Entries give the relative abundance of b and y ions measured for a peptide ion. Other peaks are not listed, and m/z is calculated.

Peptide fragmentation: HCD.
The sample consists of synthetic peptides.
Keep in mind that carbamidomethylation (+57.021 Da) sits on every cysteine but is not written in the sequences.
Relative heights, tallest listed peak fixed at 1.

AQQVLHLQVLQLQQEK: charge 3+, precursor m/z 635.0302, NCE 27
147.1128|0.040 y1
200.1030|0.590 b2
276.1554|0.040 y2
328.1616|0.120 b3
395.7321|0.020 b7^2
404.2140|0.060 y3
427.2299|0.040 b4
443.7533|0.050 y7^2
459.7614|0.120 b8^2
493.2875|0.010 y8^2
509.2956|0.120 b9^2
532.2725|0.120 y4
540.3140|0.020 b5
557.3168|0.020 y9^2
565.8376|0.040 b10^2
629.8669|0.030 b11^2
645.3566|0.270 y5
677.3729|0.030 b6
682.3882|0.170 y11^2
686.4090|0.010 b12^2
738.9303|0.200 y12^2
773.4152|0.370 y6
788.4645|0.300 y13^2
790.4570|0.050 b7
852.4938|1.000 y14^2
886.4993|0.270 y7
916.5231|0.010 y15^2
918.5156|0.110 b8
985.5677|0.120 y8
1017.5840|0.130 b9
1113.6262|0.090 y9
1130.6681|0.050 b10
1226.7103|0.070 y10
1363.7692|0.020 y11

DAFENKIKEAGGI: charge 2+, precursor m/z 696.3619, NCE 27
132.1019|0.120 y1
187.0713|0.250 b2
189.1234|0.190 y2
246.1448|0.180 y3
317.1819|0.200 y4
334.1397|0.430 b3
446.2245|0.180 y5
463.1823|0.220 b4
465.2744|0.110 y9^2
529.7957|0.240 y10^2
538.2745|0.150 b9^2
573.7931|0.370 b10^2
574.3195|0.610 y6
577.2253|0.120 b5
602.3038|0.180 b11^2
603.3299|1.000 y11^2
630.8146|0.170 b12^2
638.8484|0.580 y12^2
705.3203|0.110 b6
815.4985|0.220 y8
818.4043|0.360 b7
929.5414|0.370 y9
946.4993|0.120 b8
1058.5841|0.250 y10
1075.5419|0.140 b9
1146.5790|0.080 b10
1203.6005|0.030 b11
1205.6525|0.050 y11
1260.6219|0.010 b12

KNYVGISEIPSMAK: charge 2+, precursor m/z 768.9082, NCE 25
147.1128|0.455 y1
218.1499|0.273 y2
243.1452|0.182 b2
349.1904|0.091 y3
388.2046|0.091 y7^2
406.2085|0.273 b3
505.2769|0.364 b4
533.2752|1.000 y5
646.3593|0.182 y6
675.3824|0.364 b6
862.4339|0.455 y8
891.4570|0.182 b8
975.5179|0.091 y9
1004.5411|0.273 b9
1032.5394|0.545 y10
1131.6078|0.091 y11

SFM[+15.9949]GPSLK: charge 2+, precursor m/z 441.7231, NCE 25
147.1128|0.060 y1
235.1077|0.260 b2
260.1969|0.020 y2
324.6729|0.090 y6^2
347.2289|0.010 y3
382.1431|0.060 b3
398.2071|0.230 y7^2
439.1646|0.010 b4
444.2816|0.070 y4
501.3031|0.540 y5
648.3385|1.000 y6
795.4069|0.020 y7

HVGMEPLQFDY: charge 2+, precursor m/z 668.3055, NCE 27
182.0812|0.440 y1
237.1346|0.110 b2
294.1561|0.020 b3
297.1081|0.510 y2
326.1496|0.290 b6^2
382.6916|0.140 b7^2
425.1966|0.090 b4
444.1765|0.190 y3
446.7209|0.080 b8^2
520.2551|0.060 b9^2
554.2391|1.000 b5
572.2351|0.060 y4
577.7686|0.030 b10^2
651.2919|0.110 b6
764.3760|0.630 b7
782.3719|0.140 y6
892.4346|0.980 b8
1039.5029|0.360 b9
1154.5299|0.270 b10

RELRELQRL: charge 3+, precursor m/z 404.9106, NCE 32
132.1019|0.250 y1
278.1717|0.170 b4^2
286.1510|0.460 b2
288.2030|0.090 y2
342.6930|0.230 b5^2
399.2350|1.000 b3
407.7483|0.620 y6^2
416.2616|0.620 y3
463.2643|0.400 b7^2
464.2903|0.480 y7^2
528.8116|0.410 y8^2
529.3456|0.270 y4
658.3882|0.190 y5
797.4628|0.060 b6

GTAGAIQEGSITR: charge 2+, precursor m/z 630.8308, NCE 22
159.0764|0.040 b2
175.1190|0.050 y1
230.1135|0.020 b3
276.1666|0.110 y2
287.1350|0.090 b4
358.1721|0.320 b5
389.2507|0.070 y3
395.7063|0.030 y7^2
452.2484|0.060 y8^2
471.2562|0.270 b6
476.2827|0.070 y4
487.7669|0.020 y9^2
516.2776|0.100 y10^2
533.3042|0.360 y5
551.7962|0.410 y11^2
599.3148|0.110 b7
602.3200|0.030 y12^2
662.3468|0.420 y6
728.3574|0.100 b8
785.3788|0.030 b9
790.4053|1.000 y7
872.4108|0.020 b10
903.4894|0.620 y8
974.5266|0.140 y9
985.4949|0.030 b11
1031.5480|0.230 y10
1086.5426|0.020 b12
1102.5851|0.060 y11

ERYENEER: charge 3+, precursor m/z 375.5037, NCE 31
175.1190|1.000 y1
286.1510|0.380 b2
304.1616|0.460 y2
433.2041|0.220 y3
449.2143|0.080 b3
547.2471|0.120 y4
578.2569|0.130 b4
692.2998|0.070 b5

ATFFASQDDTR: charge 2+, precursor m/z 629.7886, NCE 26
173.0921|0.130 b2
175.1190|0.030 y1
276.1666|0.230 y2
320.1605|0.150 b3
391.1936|0.080 y3
396.6778|0.020 y7^2
467.2289|0.130 b4
470.2120|0.110 y8^2
506.2205|0.130 y4
538.2660|0.070 b5
543.7462|0.300 y9^2
594.2700|0.030 y10^2
625.2980|0.020 b6
634.2791|0.180 y5
721.3111|0.770 y6
792.3483|1.000 y7
939.4166|0.580 y8
1086.4851|0.180 y9